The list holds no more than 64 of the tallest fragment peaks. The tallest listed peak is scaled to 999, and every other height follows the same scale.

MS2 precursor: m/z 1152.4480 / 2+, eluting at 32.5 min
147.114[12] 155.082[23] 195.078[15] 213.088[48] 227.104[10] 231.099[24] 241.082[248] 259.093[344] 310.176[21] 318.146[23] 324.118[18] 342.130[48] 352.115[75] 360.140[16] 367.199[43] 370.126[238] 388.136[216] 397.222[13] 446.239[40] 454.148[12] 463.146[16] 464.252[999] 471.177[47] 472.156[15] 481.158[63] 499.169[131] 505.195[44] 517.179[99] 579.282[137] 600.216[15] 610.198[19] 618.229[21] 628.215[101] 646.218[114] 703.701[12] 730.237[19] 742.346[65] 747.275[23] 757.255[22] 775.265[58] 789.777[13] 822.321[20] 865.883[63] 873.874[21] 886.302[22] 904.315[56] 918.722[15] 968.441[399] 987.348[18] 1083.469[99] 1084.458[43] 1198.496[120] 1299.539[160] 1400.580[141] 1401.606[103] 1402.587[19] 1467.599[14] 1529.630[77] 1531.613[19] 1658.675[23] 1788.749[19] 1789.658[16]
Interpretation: EEEEEEETTDDPEYDPGYK (prob. 99%)
Modifications: none; Formula: C96H134N20O46; Explained intensity: 86%; Cleavages seen: 16 of 18; Organism: Homo sapiens
Ions assigned: y1 147.114, internal PG 155.082, internal DP 213.088, internal PE 227.104, a2 231.099, b2-H2O 241.082, b2 259.093, y2 310.176, internal PGY 318.146, internal DPE-H2O 324.118, internal DPE 342.130, a3 360.140, y3 367.199, b3-H2O 370.126, b3 388.136, y4-H2O 446.239, y4 464.252, b4-H2O 499.169, internal DPEY 505.195, b4 517.179, y5 579.282, a5 618.229, b5-H2O 628.215, b5 646.218, y6 742.346, a6 747.275, b6-H2O 757.255, b6 775.265, b7-H2O 886.302, b7 904.315, y8 968.441, b8-H2O 987.348, y9 1083.469, y10 1198.496, y11 1299.539, y12 1400.580, y13 1529.630, y14 1658.675

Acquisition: The sample was prepared from Homo sapiens. The peptide ions were fragmented by HCD.